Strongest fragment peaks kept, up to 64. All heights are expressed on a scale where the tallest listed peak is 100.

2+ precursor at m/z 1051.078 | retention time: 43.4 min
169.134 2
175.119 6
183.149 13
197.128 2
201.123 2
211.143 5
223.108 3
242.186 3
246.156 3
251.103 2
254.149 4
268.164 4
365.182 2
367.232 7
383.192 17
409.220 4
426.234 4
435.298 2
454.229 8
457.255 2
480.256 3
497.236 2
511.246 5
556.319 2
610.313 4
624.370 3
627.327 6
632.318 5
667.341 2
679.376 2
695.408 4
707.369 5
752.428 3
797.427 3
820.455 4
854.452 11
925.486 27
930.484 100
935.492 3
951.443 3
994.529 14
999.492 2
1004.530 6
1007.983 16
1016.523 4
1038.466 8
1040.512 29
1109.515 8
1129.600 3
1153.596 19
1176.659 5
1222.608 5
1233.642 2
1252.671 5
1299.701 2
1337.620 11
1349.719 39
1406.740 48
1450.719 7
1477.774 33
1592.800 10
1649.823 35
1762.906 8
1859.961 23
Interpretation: LKPIGDAGPVIDAGGIFAYAR
ID confidence: 0.98
Modified residues: none
Monoisotopic mass: 2100.1368 Da
Intensity explained: 80%
Bonds covered: 19 of 20
Precursor neutral mass: 2100.141 Da
Stretches of unproven order: G15-I16
Labelled peaks: 175.119 [y1], 246.156 [y2], 409.220 [y3], 480.256 [y4], 627.327 [y5], 797.427 [y7], 854.452 [y8], 925.486 [y9], 1040.512 [y10], 1153.596 [y11], 1252.671 [y12], 1349.719 [y13], 1406.740 [y14], 1477.774 [y15], 1592.800 [y16], 1649.823 [y17], 1762.906 [y18], 1859.961 [y19], 930.484 [y19²⁺], 994.529 [y20²⁺], 242.186 [b2], 624.370 [b6], 695.408 [b7], 752.428 [b8], 1176.659 [b12], 435.298 [b4-NH3], 169.134 [internal PV-CO], 183.149 [internal PI-CO], 197.128 [internal PV], 211.143 [internal PI], 254.149 [internal GPV], 268.164 [internal PIG], 367.232 [internal GPVI], 383.192 [internal PIGD], 454.229 [internal PIGDA]

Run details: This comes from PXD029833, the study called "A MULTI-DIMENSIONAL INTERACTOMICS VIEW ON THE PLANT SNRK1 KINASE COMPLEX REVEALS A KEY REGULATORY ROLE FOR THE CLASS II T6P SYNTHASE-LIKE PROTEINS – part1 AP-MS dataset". The specimen is from Arabidopsis thaliana. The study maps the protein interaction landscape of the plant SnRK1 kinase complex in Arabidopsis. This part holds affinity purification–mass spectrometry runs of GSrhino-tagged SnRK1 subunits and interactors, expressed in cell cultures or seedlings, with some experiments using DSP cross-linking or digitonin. Cleavage enzyme: trypsin.